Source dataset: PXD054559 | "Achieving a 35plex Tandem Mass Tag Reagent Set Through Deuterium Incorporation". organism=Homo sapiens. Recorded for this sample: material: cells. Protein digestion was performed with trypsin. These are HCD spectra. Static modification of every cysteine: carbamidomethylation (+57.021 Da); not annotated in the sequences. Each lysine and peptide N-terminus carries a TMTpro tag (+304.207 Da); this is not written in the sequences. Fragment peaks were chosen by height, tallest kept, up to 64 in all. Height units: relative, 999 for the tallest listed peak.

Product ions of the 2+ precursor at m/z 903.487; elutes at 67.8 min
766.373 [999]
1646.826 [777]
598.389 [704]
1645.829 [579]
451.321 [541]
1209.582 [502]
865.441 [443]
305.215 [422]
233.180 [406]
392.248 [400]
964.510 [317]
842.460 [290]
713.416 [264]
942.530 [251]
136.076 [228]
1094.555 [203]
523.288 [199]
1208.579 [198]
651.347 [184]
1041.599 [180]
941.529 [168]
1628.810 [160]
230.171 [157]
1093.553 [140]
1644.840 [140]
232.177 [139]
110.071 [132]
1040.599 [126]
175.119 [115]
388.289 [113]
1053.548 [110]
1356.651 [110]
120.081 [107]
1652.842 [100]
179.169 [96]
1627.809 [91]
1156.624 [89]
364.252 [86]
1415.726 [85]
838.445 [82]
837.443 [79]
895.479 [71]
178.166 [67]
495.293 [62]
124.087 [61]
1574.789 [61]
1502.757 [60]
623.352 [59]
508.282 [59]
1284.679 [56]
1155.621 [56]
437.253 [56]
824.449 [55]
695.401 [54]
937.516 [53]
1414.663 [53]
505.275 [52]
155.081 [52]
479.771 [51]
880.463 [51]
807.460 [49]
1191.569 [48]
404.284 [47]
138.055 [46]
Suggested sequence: SMQDVVEDFK
Est. probability: 0.99
Runners-up: none in contention
Mods: only the fixed ones | Chemical formula: C67[13C]14H130N14[15N]4O25S | Theoretical neutral mass: 1804.9526 Da | Share of listed intensity explained: 52% | Neutral mass: 1804.959 Da
Interpreted peaks:
ion	m/z
y1+	451.32
y2+	598.39
y3+	713.42
y4+	842.46
y5+	941.53
y6+	1040.60
y7+	1155.62
b1+	392.25
b2+	523.29
b3+	651.35
b4+	766.37
b5+	865.44
b6+	964.51
b7+	1093.55
b8+	1208.58
y3-H2O+	695.40
y4-H2O+	824.45
b2-H2O+	505.28
a1+	364.25
a2+	495.29
a3+	623.35
a5+	837.44
imm. F	120.08
tag ion	305.22
a5+ M+1	838.45